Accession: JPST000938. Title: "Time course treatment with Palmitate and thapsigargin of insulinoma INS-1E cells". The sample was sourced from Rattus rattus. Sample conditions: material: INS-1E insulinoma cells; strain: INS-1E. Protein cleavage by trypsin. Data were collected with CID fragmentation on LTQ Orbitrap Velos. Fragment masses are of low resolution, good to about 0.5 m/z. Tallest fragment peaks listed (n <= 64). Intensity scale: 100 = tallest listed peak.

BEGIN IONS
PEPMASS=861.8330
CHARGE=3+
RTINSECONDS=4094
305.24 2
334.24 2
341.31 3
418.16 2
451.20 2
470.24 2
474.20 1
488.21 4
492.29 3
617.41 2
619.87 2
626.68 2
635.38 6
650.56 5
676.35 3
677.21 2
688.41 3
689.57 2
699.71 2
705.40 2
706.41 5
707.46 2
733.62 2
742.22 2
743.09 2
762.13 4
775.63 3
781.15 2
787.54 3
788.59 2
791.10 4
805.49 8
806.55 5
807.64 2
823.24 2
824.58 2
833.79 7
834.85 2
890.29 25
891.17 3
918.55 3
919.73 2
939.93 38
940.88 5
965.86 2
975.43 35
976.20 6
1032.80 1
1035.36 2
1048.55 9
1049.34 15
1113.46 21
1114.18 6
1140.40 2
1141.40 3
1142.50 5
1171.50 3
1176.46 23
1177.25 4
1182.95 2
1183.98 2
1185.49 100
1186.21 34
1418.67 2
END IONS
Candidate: (itraq8)-TSIAEK(itraq8)LGGSLIVAFEGSPV, probability 99%
Chemical formula: C103[13C]14H195N27[15N]2O35; Theoretical neutral mass: 2582.4781 Da; Matched intensity: 68%; Bond coverage: 10 of 19; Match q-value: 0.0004; Neutral mass: 2582.477 Da; Residues whose order the peaks leave open: T1-E5, L7-G9, S10-L11, G17-S18, P19-V20
Assigned peaks: 488.21 (y5), 635.38 (y6), 706.41 (y7), 805.49 (y8), 918.55 (y9), 806.55 (b5), 619.87 (b6^2), 733.62 (b9^2), 833.79 (b11^2), 890.29 (b12^2), 939.93 (b13^2), 975.43 (b14^2), 1048.55 (b15^2), 1113.46 (b16^2), 1185.49 (b18^2), 341.31 (y4-18), 617.41 (y6-18), 688.41 (y7-18), 787.54 (y8-18), 1176.46 (b18-18^2), 707.46 (y7 13C), 788.59 (y8-18 13C), 807.64 (b5 13C), 919.73 (y9 13C)